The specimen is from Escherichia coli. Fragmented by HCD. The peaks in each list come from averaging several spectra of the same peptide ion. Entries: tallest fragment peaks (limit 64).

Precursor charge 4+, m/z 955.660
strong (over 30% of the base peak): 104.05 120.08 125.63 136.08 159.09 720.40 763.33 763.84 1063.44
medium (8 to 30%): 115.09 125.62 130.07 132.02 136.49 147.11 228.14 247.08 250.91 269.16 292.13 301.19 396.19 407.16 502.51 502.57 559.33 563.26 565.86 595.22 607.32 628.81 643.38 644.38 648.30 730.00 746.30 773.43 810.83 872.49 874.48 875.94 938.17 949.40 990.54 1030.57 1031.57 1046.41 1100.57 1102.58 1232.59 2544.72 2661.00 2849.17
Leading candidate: ILDHGAISMGDNWDMMYVGMYQDINWDNDNGTK (0.60)
Peak assignments:
mz,ion
104.05,immonium M
136.08,immonium Y
147.11,y1+
159.09,immonium W
228.14,IN internal
247.08,DM internal
292.13,YQ internal
407.16,YQD internal
607.32,b6+
648.30,y6+
720.40,b7+
746.30,y7-NH3+
763.33,y7+
949.40,y8+
1046.41,y9-NH3+
1063.44,y9+